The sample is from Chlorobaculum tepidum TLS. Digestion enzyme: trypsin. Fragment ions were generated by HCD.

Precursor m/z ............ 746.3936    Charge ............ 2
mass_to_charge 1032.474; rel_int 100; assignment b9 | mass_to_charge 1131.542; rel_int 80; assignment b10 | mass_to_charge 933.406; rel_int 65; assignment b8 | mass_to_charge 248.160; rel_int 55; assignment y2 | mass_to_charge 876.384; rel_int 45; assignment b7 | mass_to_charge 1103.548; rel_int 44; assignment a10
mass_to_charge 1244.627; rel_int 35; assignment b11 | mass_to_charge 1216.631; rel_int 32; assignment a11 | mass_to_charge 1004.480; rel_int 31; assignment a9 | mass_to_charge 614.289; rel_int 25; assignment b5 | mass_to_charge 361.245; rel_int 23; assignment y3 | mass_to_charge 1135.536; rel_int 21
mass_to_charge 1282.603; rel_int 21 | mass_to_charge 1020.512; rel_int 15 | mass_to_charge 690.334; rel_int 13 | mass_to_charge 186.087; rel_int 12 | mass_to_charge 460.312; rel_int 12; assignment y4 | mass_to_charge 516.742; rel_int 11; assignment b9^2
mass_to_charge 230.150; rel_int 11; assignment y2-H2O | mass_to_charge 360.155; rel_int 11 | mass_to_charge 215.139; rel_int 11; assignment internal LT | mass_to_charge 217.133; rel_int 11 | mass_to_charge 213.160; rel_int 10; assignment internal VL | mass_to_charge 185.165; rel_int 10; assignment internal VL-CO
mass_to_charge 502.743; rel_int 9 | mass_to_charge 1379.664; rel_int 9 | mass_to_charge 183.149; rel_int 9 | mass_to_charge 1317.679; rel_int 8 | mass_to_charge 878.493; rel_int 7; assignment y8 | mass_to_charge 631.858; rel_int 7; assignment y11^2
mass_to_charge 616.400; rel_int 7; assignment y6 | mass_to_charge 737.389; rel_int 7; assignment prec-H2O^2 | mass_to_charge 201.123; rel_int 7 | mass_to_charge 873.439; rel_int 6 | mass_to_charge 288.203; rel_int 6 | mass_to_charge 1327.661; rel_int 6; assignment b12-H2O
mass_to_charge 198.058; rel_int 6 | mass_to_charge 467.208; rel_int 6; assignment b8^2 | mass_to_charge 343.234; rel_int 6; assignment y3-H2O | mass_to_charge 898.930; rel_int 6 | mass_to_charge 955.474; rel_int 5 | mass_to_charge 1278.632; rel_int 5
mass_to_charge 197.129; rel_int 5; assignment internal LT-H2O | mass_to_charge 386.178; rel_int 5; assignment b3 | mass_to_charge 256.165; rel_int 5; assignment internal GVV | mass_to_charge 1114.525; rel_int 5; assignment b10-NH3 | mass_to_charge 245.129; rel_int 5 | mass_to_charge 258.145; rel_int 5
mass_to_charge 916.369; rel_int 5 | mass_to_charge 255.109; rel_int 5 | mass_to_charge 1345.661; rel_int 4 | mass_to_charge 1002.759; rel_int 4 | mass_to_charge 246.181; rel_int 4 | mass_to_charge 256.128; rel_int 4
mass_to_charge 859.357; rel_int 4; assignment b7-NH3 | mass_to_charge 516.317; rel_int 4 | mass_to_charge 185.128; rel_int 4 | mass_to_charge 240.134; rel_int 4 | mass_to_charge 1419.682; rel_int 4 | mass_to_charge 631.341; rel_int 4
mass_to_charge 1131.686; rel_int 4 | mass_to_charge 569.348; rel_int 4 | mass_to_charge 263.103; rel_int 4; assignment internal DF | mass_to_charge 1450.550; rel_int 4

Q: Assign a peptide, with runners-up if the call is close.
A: NDRLDFDGVVLTK [99%]

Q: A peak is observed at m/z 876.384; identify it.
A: The ion b7 gives the peak at m/z 876.384; it corresponds to the first 7 residues (NDRLDFD), charge 1+.